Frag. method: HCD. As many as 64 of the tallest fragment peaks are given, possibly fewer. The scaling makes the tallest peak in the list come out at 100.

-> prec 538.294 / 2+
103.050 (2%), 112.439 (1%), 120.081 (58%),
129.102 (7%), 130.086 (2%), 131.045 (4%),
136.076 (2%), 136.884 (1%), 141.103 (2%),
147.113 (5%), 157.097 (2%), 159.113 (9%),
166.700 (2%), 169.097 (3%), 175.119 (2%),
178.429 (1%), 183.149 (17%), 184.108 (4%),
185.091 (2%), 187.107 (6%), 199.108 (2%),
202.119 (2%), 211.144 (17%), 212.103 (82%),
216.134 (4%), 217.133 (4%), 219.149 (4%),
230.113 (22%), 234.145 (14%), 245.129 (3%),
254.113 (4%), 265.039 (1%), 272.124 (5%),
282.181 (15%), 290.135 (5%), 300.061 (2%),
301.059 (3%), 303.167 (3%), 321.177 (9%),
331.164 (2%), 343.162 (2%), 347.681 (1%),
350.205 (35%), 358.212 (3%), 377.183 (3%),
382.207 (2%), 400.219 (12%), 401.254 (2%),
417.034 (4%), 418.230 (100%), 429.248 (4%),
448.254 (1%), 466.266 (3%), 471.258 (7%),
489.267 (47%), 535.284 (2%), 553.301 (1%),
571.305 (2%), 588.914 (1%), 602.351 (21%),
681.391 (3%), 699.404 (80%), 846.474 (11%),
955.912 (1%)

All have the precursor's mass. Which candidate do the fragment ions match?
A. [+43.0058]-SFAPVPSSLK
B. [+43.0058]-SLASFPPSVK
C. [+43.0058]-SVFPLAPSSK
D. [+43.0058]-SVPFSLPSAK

C. b and y ions matched to peaks: 2 for A, 2 for B, 12 for C and 5 for D.

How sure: 99%
Fragment annotation:
mz,ion
147.113,y1
234.145,y2
321.177,y3
418.230,y4
489.267,y5
602.351,y6
699.404,y7
350.205,y7^2
846.474,y8
131.045,b1
230.113,b2
377.183,b3
129.102,y1-H2O
130.086,y1-NH3
216.134,y2-H2O
303.167,y3-H2O
400.219,y4-H2O
471.258,y5-H2O
681.391,y7-H2O
212.103,b2-H2O
103.050,a1
202.119,a2
141.103,internal AP-CO
157.097,internal PS-CO
169.097,internal AP
183.149,internal PL-CO
185.091,internal PS
211.144,internal PL
217.133,internal FP-CO
245.129,internal FP
254.113,internal PSS-H2O
272.124,internal PSS
282.181,internal PLA
343.162,internal APSS
358.212,internal FPL
429.248,internal FPLA
466.266,internal PLAPS
553.301,internal PLAPSS
120.081,immonium F